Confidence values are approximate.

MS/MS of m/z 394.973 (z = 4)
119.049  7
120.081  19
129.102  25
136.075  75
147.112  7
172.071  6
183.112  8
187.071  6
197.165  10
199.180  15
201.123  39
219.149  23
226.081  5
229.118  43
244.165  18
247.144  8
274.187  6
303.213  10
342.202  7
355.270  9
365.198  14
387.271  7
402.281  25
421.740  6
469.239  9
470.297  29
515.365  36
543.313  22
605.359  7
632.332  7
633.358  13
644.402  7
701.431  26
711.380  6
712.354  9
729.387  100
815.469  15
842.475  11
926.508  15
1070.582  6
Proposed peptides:
1. KILDYENGEIVRK (0.99)
Calculated monoisotopic mass: 1575.8621 Da; Share of listed intensity explained: 41%; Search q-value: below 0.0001; Protein match: V-type proton ATPase subunit H (SMACR_04272, A0A8S9A232); Species: Sordaria macrospora; Neutral mass: 1575.863 Da; Order not shown by the fragments: K1-L3
Assigned peaks:
119.049  7 ?
120.081  19 ?
129.102  25 y1-H2O
136.075  75 Imm-Y
147.112  7 y1
172.071  6 ?
183.112  8 ?
187.071  6 ?
197.165  10 ?
199.180  15 ?
201.123  39 ?
219.149  23 ?
226.081  5 ?
229.118  43 ?
244.165  18 ?
247.144  8 ?
274.187  6 ?
303.213  10 y2
342.202  7 ?
355.270  9 b3
365.198  14 ?
387.271  7 ?
402.281  25 y3
421.740  6 ?
469.239  9 ?
470.297  29 b4
515.365  36 y4
543.313  22 ?
605.359  7 ?
632.332  7 ?
633.358  13 b5
644.402  7 y5
701.431  26 y6
711.380  6 ?
712.354  9 ?
729.387  100 ?
815.469  15 y7
842.475  11 ?
926.508  15 y8-H2O
1070.582  6 ?
Likely interfering peptide: IDIIPNKENK, charge 3, m/z 395.23; its peaks: b2 229.118, b3 342.202, y5 632.332, y6 729.387, y7 842.475, y9 1070.582

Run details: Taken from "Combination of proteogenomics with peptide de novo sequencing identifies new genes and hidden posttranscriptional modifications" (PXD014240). Biological source: Sordaria macrospora. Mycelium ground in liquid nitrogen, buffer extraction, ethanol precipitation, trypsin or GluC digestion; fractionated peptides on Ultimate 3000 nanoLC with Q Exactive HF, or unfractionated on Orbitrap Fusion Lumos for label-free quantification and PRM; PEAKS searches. The protease here was trypsin.